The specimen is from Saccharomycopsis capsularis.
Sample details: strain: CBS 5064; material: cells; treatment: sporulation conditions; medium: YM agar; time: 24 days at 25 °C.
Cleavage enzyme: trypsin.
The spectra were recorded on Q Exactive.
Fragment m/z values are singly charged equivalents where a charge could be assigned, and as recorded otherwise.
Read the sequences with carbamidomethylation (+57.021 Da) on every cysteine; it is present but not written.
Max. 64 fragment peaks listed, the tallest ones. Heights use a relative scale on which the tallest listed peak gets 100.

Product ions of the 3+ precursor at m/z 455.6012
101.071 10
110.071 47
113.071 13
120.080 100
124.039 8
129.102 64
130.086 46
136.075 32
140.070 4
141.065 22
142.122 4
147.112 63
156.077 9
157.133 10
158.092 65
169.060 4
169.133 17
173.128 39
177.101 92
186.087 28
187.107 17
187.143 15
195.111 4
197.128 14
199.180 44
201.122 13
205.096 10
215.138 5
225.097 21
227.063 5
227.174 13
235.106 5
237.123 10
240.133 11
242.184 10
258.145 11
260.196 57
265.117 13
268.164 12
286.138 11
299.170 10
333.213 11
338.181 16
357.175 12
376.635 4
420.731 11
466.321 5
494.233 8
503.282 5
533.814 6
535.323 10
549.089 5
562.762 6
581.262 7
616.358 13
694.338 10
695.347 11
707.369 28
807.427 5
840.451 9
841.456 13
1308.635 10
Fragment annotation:
y1+: 147.112
y2+: 260.196
y4+: 503.282
y5+: 616.358
y7+: 840.451
y7++: 420.731
y9++: 533.814
b2+: 186.087
b3+: 299.170
y1-H2O+: 129.102
y1-NH3+: 130.086
y2-H2O+: 242.184
b2-NH3+: 169.060
a2+: 158.092
int ISH: 338.181
int LQD: 357.175
int HLQD: 494.233
immonium Q: 101.071
immonium H: 110.071
Peptide call: NALLISHLQDLK [secure, 99%]
Mods: none; Elemental formula: C61H105N17O18; Calculated mass: 1363.7823 Da; Intensity explained: 41%; Bond coverage: 7 of 11; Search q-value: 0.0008; Protein match: Septin (DASC09_021700, A0AAV5QK21); Neutral mass: 1363.782 Da; Residues whose order the peaks leave open: N1-A2, S6-H7, Q9-D10